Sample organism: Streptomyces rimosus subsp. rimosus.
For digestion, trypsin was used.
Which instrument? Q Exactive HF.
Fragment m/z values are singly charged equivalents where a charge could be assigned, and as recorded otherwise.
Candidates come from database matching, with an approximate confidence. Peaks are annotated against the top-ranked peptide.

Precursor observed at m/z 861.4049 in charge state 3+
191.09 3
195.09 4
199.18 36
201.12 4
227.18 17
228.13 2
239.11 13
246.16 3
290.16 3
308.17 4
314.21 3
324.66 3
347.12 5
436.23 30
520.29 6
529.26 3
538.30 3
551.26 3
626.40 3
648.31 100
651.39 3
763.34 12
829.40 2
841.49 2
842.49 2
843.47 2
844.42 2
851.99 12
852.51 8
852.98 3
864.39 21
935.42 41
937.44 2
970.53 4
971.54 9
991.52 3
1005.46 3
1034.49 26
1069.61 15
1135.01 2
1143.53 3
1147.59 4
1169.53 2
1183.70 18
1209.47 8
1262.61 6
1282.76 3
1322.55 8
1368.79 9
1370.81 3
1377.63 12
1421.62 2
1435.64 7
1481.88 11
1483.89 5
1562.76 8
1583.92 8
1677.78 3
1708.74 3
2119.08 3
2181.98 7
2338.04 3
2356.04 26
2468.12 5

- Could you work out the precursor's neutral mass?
  The value is 2581.193 Da, the product of (m/z − 1.00728) and 3.

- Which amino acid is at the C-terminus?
  Arginine, written R.

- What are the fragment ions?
  y4: 436.23
y5: 551.26
y6: 648.31
y6^2: 324.66
y7: 763.34
y8: 864.39
y9: 935.42
y10: 1034.49
y11: 1147.59
y12: 1262.61
y13: 1377.63
y15: 1562.76
y16: 1677.78
y19^2: 1005.46
y21: 2181.98
y22^2: 1135.01
y23: 2356.04
b2: 227.18
b3: 314.21
b14: 1435.64
y23-H2O: 2338.04
a2: 199.18
LS internal: 201.12
SSGD internal: 347.12

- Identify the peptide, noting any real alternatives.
  - ILSSGDFNADGKDDIVATDPDGGFR	0.99

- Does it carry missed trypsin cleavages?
  The sequence shows 1: after K12.

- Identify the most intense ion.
  m/z 648.31 is due to y6, that is, the last 6 residues (PDGGFR), charge 1+.